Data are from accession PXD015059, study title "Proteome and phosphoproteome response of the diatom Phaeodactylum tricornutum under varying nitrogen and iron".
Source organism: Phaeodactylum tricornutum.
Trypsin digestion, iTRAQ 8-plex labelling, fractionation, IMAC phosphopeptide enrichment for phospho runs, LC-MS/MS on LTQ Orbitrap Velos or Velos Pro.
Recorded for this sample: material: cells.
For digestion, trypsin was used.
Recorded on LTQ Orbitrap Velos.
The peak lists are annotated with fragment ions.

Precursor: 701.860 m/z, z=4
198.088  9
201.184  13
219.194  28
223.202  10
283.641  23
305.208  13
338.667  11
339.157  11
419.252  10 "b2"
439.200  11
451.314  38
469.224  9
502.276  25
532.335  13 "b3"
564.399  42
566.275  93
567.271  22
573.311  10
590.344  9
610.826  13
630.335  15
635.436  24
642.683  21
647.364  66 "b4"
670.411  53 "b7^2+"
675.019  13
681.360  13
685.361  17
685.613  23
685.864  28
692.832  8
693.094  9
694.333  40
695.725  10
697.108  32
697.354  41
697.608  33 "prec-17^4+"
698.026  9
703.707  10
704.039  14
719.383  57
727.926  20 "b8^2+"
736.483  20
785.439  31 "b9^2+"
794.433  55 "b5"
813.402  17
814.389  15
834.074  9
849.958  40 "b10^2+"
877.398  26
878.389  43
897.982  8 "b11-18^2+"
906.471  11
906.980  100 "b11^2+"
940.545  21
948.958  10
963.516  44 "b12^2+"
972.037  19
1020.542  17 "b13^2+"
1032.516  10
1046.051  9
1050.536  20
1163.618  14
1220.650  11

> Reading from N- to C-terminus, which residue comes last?
Arginine, R.

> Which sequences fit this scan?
{"(+304.21)-GGLDFLK(+304.21)DDENINSQPFMR": "90%"}